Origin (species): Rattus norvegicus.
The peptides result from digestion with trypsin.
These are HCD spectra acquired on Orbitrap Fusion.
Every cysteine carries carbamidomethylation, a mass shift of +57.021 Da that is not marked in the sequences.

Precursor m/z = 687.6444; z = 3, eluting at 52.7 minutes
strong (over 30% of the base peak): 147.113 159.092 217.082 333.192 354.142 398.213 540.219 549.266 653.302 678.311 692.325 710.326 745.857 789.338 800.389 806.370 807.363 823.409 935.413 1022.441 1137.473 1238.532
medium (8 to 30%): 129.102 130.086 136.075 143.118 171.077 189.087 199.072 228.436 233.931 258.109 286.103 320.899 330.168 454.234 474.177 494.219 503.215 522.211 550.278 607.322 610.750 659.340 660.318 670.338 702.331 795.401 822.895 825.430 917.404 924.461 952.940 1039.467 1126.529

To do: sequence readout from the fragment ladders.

Precursor m/z 687.6444, charge 3+, neutral mass 2059.911 Da.

Reading the y ions from the C-terminus, with water plus a proton (19.018) as the start:
y1 147.113: +128.095 = K
y2 333.192: +186.079 = W
y4 549.266: +216.074 = a mass that would fit D + T, or E + S
y5 678.311: +129.045 = E
y6 806.370: +128.059 = Q
y7 935.413: +129.043 = E
y8 1022.441: +87.028 = S
y9 1137.473: +115.032 = D
y10 1238.532: +101.059 = T
From the final y ion to the whole peptide (MH+): 822.39 = a gap of unknown composition

b-ion series, N-terminus onward, starting at 1.007 (a proton):
b2 217.082: +216.075 = a mass that would fit D + T, or E + S
b3 354.142: +137.060 = H
b4 540.219: +186.077 = W
b5 653.302: +113.083 = L/I
b6 710.326: +57.024 = G
b7 823.409: +113.083 = L/I
b8 924.461: +101.052 = T
b10 1126.529: +202.068 = a mass that would fit A + M, or D + S

Combined: [216.075]HWLGLTDSEQE[216.074]WK. These steps give only the mass of each gap. Any L could be I.

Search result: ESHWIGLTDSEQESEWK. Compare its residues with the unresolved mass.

- ES: calculated 216.075, observed 216.075
- SE: calculated 216.075, observed 216.074
Calculated mass 2059.912 Da; observed 2059.911 Da.

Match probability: 0.99
Identified fragments: y1-H2O 129.102, y1-NH3 130.086, y1 147.113, Imm-W 159.092, a2 189.087, b2-H2O 199.072, b2 217.082, int. EQ 258.109, int. LTD 330.168, y2 333.192, b3 354.142, y8-NH3 2+ 503.215, b4-H2O 522.211, b4 540.219, y4 549.266, y10-H2O 2+ 610.750, b5 653.302, y5 678.311, b6 710.326, y6-NH3 789.338, y6 806.370, b7 823.409, y7-H2O 917.404, b8 924.461, y7 935.413, y8 1022.441, b10 1126.529, y9 1137.473, y10 1238.532